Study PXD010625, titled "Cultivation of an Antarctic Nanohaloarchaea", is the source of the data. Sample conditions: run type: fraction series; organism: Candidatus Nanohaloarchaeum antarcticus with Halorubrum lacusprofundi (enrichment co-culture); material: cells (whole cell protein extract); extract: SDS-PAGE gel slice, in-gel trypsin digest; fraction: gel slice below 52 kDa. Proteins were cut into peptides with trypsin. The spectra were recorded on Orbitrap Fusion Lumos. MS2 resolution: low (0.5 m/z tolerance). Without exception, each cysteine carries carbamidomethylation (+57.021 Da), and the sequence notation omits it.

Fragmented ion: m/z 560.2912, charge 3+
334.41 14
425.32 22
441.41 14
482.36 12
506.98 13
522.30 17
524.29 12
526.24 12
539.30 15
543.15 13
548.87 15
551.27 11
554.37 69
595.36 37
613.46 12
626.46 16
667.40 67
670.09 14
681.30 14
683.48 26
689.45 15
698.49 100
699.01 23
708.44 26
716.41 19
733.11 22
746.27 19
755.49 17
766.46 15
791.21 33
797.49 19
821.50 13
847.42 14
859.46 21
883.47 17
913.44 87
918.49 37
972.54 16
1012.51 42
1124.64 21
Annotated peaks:
425.32,y3 +HIR
554.37,y4 +E
667.40,y5 +L
334.41,y5(2+)
766.46,y6 +V
441.41,y7(2+) +D
482.36,b4
539.30,b5 +G
626.46,b6 +S
683.48,b7 +G
913.44,b9 +DD
1012.51,b10 +V
506.98,b10(2+)
522.30,b5-NH3
Putative peptide: RLPDGSGDDVLEHIR (firm, 99%)
Modified residues: none | Formula: C70H115N23O25 | Monoisotopic mass: 1677.8434 Da | Cleavages seen: 9 of 14